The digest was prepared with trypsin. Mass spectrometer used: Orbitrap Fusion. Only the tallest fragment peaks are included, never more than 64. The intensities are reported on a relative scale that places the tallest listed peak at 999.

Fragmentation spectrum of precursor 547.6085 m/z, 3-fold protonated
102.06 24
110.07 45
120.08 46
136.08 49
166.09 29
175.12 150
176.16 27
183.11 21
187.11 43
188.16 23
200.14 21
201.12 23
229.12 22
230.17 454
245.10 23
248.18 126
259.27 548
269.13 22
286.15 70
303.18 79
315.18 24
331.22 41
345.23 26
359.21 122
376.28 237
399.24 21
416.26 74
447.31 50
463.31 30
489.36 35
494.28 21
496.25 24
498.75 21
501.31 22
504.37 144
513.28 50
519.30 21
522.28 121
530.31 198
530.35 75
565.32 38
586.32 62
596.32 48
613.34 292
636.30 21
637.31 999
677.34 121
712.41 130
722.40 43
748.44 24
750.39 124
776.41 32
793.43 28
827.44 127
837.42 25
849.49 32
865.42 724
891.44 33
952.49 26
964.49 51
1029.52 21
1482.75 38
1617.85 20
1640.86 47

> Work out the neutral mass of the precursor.
First m/z − 1.00728, then × 3: 1639.804 Da.

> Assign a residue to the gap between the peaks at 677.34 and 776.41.
With a residue mass of 99.07, valine (V) matches the gap of 99.07.

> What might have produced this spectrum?
(+229.16)-EYDIDVM(+15.99)NLQR - very high, 99%

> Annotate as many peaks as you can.
637.31 b3; 865.42 b5; 230.17 whole tag; 613.34 y5-CH4SO; 530.31 y4; 175.12 y1; 712.41 y6-CH4SO; 827.44 y7-CH4SO; 750.39 b4; 359.21 b1; 522.28 b2; 677.34 y5; 303.18 y2; 416.26 y3; 286.15 y2-NH3; 964.49 b6; 513.28 y4-NH3; 136.08 imm(Y); 722.40 a4; 331.22 a1; 891.44 y7; 776.41 y6; 837.42 a5; 102.06 imm(E); 201.12 DI-CO internal; 229.12 DI internal; 399.24 y3-NH3; 494.28 a2

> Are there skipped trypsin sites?
Zero.

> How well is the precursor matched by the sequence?
The calculated m/z comes out at 547.6099, for an error of -2.6 ppm.

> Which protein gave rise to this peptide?
NADH dehydrogenase (ahpF, P42974), residues 275 to 285.